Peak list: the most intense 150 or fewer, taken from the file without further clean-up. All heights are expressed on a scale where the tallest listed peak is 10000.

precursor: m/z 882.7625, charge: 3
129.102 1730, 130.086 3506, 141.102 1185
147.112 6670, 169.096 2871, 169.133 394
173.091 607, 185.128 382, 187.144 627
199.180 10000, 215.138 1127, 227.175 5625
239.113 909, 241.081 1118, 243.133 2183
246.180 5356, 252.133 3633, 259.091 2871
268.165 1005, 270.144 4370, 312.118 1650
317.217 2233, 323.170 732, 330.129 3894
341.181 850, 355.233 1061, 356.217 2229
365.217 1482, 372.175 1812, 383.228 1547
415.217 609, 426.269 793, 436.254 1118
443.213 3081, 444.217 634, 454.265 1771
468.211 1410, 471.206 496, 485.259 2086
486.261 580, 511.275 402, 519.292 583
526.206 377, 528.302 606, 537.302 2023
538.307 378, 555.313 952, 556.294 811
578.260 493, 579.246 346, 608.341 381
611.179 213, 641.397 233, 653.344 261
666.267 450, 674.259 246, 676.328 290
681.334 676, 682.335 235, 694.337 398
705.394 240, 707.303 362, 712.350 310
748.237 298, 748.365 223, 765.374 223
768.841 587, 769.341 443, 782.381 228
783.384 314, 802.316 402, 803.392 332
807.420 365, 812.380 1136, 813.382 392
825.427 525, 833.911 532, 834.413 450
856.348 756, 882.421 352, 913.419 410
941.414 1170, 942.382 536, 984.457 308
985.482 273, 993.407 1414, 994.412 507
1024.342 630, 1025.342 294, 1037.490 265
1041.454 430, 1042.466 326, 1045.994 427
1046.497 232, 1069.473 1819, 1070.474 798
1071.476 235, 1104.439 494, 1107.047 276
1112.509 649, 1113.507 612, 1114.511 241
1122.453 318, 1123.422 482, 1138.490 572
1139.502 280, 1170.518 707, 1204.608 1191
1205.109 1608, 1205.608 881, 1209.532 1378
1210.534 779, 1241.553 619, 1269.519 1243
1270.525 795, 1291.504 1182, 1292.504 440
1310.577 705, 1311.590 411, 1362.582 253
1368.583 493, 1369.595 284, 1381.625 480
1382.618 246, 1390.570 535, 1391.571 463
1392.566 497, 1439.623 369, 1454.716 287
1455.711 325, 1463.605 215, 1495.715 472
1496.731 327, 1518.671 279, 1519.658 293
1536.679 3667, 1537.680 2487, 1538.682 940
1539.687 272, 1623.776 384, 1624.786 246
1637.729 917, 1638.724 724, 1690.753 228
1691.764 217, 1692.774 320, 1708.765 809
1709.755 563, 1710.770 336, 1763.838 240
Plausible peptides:
- IIEEAPATIATPAVFEHMEQC(triox)AVK, 90%
Modifications: trioxidation on C21 | Theoretical neutral mass: 2645.2717 Da | Precursor mass error: -2.3 ppm | Share of listed intensity explained: 70% | Precursor neutral mass: 2645.266 Da
Interpreted peaks: {"129.102": "y1-H2O", "130.086": "y1-NH3", "141.102": "int AP-CO", "147.112": "y1", "169.096": "int AP", "173.091": "int AT", "185.128": "int IA", "187.144": "int TI-CO", "199.180": "a2", "215.138": "int TI", "227.175": "b2", "241.081": "int EE-H2O", "243.133": "int IE", "246.180": "y2", "252.133": "int PAT-H2O", "259.091": "int EE", "268.165": "int PAV", "270.144": "int PAT", "312.118": "int EEA-H2O", "317.217": "y3", "330.129": "int EEA", "341.181": "int APAT", "356.217": "b3", "372.175": "int IEE", "383.228": "int PATI", "443.213": "int IEEA", "444.217": "int IEEA 13C", "454.265": "int PATIA", "468.211": "y4", "485.259": "b4", "486.261": "b4 13C", "526.206": "int HMEQ", "528.302": "a5", "555.313": "int PATIAT", "556.294": "b5", "579.246": "y5-NH3", "653.344": "b6", "681.334": "int PAVFEH", "682.335": "int PAVFEH 13C", "707.303": "y6-H2O", "768.841": "y13++", "769.341": "y13++ 13C", "807.420": "b8-H2O", "825.427": "b8", "856.348": "y7", "993.407": "y8", "994.412": "y8 13C", "1037.490": "y19-NH3++", "1045.994": "y19++", "1046.497": "y19++ 13C", "1104.439": "y9-H2O", "1122.453": "y9", "1269.519": "y10", "1270.525": "y10 13C", "1368.583": "y11", "1369.595": "y11 13C", "1439.623": "y12", "1518.671": "y13-H2O", "1519.658": "y13-NH3", "1536.679": "y13", "1537.680": "y13 13C", "1538.682": "y13 13C2", "1539.687": "y13 13C3", "1637.729": "y14", "1638.724": "y14 13C", "1690.753": "y15-H2O", "1691.764": "y15-H2O 13C", "1692.774": "y15-H2O 13C2", "1708.765": "y15", "1709.755": "y15 13C", "1710.770": "y15 13C2"}

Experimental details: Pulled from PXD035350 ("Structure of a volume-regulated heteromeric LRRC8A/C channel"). Species listed for the study: Homo sapiens and Mus musculus. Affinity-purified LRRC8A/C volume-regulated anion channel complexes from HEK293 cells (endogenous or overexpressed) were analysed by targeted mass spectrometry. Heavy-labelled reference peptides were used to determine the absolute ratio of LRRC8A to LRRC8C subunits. Enzyme: trypsin. MS/MS acquired on Orbitrap Exploris 480.